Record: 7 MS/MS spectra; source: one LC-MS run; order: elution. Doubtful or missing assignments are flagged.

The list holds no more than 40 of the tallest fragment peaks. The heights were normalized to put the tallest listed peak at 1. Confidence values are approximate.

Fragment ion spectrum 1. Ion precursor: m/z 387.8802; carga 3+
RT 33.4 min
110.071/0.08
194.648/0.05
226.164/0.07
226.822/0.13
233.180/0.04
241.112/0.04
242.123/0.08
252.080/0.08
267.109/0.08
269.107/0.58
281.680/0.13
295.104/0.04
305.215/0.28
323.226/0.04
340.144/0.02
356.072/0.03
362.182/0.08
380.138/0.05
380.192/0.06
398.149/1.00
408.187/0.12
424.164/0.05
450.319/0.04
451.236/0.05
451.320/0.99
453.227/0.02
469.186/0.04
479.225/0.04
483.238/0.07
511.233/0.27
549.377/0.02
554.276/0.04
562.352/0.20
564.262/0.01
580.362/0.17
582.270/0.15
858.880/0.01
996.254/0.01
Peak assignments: b3+ = 398.149 | y1+ = 451.320 | b2+ = 269.107 | intact tag = 305.215 | b4+ = 511.233 | y2-H2O+ = 562.352 | y2+ = 580.362 | b5+ = 582.270 | y2-H2O++ = 281.680 | internal HE = 267.109 | internal HEL-H2O = 362.182 | immonium H = 110.071 | a4+ = 483.238 | y1++ = 226.164 | internal HEL = 380.192 | b3-H2O+ = 380.138 | a5+ = 554.276 | a2+ = 241.112 | b5-H2O+ = 564.262
Candidate peptides:
1. MHELAEK[TMTpro] (0.98)
PTMs: a TMTpro tag on K7
Calculated monoisotopic mass: 1160.6184 Da
Precursor error: +0.3 ppm
Cleavages seen: 5 of 6

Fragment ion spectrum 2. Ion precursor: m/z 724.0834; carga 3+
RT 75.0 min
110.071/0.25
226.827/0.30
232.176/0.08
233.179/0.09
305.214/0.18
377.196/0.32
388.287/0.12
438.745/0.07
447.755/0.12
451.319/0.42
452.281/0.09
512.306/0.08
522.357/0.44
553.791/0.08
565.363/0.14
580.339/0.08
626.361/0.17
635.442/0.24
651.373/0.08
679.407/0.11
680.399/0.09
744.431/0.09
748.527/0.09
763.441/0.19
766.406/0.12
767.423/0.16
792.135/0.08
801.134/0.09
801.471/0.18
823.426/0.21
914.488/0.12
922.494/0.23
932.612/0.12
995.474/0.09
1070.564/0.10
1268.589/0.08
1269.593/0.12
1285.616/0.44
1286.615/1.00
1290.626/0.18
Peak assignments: y2+ = 522.357 | y1+ = 451.319 | y3+ = 635.442 | b6+ = 922.494 | b5+ = 823.426 | intact tag = 305.214 | y6+ = 932.612 | b4+ = 766.406 | y4+ = 748.527 | b3+ = 651.373
Candidate peptides:
1. [TMTpro]-GW[Trp->Kynurenin]VDGVTTNPSLIAK[TMTpro] (0.85)
2. other (0.15)
PTMs: a TMTpro tag on the N-terminus, oxidation to kynurenine on W2 and a TMTpro tag on K15
Calculated monoisotopic mass: 2169.2291 Da
Precursor error: -0.3 ppm
Cleavages seen: 9 of 14
From protein: Probable transaldolase (tal, Q6MRM6)

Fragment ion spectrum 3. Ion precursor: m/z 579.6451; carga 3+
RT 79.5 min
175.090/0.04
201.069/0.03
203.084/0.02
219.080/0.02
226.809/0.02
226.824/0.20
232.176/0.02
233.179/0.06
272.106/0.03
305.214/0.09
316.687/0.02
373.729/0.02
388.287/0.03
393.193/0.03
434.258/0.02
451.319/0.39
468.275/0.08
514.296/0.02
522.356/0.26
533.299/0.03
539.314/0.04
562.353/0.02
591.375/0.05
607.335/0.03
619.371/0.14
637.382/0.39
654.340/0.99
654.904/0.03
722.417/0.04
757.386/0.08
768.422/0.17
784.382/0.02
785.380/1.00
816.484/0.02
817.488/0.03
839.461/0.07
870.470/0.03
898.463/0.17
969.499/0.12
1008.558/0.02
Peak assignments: b4+ = 785.380 | b3+ = 654.340 | y3+ = 637.382 | y1+ = 451.319 | y2+ = 522.356 | b5+ = 898.463 | y4+ = 768.422 | y3-H2O+ = 619.371 | b6+ = 969.499 | intact tag = 305.214 | b1+ = 468.275 | a4+ = 757.386 | y5+ = 839.461 | b2+ = 539.314 | internal AM-CO = 175.090 | a5+ = 870.470 | internal AM = 203.084
Candidate peptides:
1. [TMTpro]-YADMLAMS[Formyl]AK[TMTpro] (0.90)
PTMs: a TMTpro tag on the N-terminus, formylation on S8 and a TMTpro tag on K10
Calculated monoisotopic mass: 1735.9134 Da
Precursor error: +0.0 ppm
Cleavages seen: 9 of 9

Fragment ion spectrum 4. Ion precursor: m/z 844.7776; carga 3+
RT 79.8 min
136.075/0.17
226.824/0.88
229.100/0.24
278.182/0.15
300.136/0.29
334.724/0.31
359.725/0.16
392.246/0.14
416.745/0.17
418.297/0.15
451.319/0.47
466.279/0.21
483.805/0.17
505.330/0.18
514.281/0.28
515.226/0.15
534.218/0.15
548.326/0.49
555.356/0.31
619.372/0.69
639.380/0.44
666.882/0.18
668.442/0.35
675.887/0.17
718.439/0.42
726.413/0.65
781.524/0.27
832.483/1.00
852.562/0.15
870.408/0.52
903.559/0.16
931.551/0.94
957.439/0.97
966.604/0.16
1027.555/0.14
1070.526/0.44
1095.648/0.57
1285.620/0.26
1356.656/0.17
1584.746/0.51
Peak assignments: b5+ = 832.483 | y8+ = 957.439 | b6+ = 931.551 | b3+ = 619.372 | y7+ = 870.408 | y9+ = 1070.526 | b4+ = 718.439 | y11+ = 1285.620 | b2+ = 505.330 | immonium Y = 136.075 | y12+ = 1356.656 | a6+ = 903.559 | b1+ = 392.246
Candidate peptides:
1. [TMTpro]-SINVNVPM[Oxidation]ASQISPSYFNSR selected as M+1 (0.80)
2. [TMTpro]-SINVNVP[Oxidation]MASQISPSYFNSR selected as M+1 (0.05)
From protein: Phospholipase D family protein (Bd1516, Q6MMV7)

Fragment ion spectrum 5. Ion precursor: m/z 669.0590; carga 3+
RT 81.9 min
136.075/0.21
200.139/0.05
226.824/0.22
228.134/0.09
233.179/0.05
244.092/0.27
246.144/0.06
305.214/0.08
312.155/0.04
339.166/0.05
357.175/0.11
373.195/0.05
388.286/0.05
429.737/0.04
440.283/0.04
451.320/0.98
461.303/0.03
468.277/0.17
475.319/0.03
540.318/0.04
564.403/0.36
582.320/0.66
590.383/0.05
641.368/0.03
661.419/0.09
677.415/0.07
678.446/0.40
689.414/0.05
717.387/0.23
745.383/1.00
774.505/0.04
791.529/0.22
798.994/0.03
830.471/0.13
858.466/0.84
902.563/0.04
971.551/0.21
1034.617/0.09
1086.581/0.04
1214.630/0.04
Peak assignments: b3+ = 745.383 | y1+ = 451.320 | b4+ = 858.466 | b2+ = 582.320 | y3+ = 678.446 | y2+ = 564.403 | internal N[Deamidated]Q = 244.092 | a3+ = 717.387 | y4+ = 791.529 | b5+ = 971.551 | immonium Y = 136.075 | b1+ = 468.277 | a4+ = 830.471 | internal IN[Deamidated]Q = 357.175 | y3-NH3+ = 661.419 | internal LN = 228.134 | y6+ = 1034.617 | intact tag = 305.214 | internal LN-CO = 200.139 | y5-NH3+ = 902.563 | y4-NH3+ = 774.505 | b6+ = 1086.581 | a1+ = 440.283 | b7+ = 1214.630
Candidate peptides:
1. [TMTpro]-YNYLIN[Deamidated]QLNIK[TMTpro] (0.95)
PTMs: a TMTpro tag on the N-terminus, deamidation on N6 and a TMTpro tag on K11
Calculated monoisotopic mass: 2004.1541 Da
Precursor error: +0.5 ppm
Cleavages seen: 10 of 10

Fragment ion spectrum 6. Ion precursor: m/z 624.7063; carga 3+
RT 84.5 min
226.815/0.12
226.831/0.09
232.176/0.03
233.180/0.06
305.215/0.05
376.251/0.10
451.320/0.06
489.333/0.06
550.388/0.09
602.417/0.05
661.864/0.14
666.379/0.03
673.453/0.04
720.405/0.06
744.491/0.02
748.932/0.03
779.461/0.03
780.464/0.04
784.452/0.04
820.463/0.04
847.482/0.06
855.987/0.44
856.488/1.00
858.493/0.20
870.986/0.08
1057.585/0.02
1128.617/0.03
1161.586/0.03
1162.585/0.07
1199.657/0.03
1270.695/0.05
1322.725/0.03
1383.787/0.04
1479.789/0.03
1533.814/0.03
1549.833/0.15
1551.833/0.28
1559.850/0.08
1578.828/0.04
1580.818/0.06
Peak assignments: b1+ = 376.251 | y2+ = 550.388 | b2+ = 489.333 | y1+ = 451.320 | b3+ = 602.417 | intact tag = 305.215 | y10+ = 1270.695 | y11+ = 1383.787 | b4+ = 673.453 | y9+ = 1199.657 | y12++ = 748.932 | y8+ = 1128.617 | b11+ = 1322.725 | y7+ = 1057.585 | b5+ = 744.491
Candidate peptides:
1. [TMTpro]-AILAAAGIAEDVK[TMTpro] + a sodium ion in place of a proton (+21.982 Da) (site open) (0.90)

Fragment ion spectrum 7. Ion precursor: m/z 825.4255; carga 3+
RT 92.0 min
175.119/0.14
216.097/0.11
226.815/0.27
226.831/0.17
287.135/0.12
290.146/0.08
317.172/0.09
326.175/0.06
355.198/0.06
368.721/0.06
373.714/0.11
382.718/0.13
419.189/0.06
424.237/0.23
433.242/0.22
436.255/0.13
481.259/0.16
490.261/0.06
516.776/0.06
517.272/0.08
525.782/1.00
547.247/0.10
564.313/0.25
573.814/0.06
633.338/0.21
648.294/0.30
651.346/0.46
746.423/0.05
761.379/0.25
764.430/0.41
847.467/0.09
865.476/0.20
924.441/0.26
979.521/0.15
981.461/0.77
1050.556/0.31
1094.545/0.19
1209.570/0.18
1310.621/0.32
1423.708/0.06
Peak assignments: y8+ = 981.461 | b3+ = 651.346 | b4+ = 764.430 | y11+ = 1310.621 | b7+ = 1050.556 | y5+ = 648.294 | y7+ = 924.441 | y6+ = 761.379 | b2+ = 564.313 | b3-H2O+ = 633.338 | b5+ = 865.476 | y9+ = 1094.545 | y10+ = 1209.570 | b6+ = 979.521 | y1+ = 175.119 | b1+ = 436.255 | internal TNA = 287.135 | internal QS = 216.097 | y4+ = 547.247 | b5-H2O+ = 847.467 | y2+ = 290.146 | y3+ = 419.189 | y12+ = 1423.708 | b4-H2O+ = 746.423
Candidate peptides:
1. [TMTpro]-MQSITNALTDLGYLTQEDR selected as M+1 (0.99)
PTMs: a TMTpro tag on the N-terminus
Calculated monoisotopic mass: 2472.2491 Da
Cleavages seen: 18 of 18
From protein: Cyclic nucleotide-binding domain-containing protein (Bd2098, Q6MLB6)

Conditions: Cleaved with trypsin. Instrument = Orbitrap Fusion Lumos.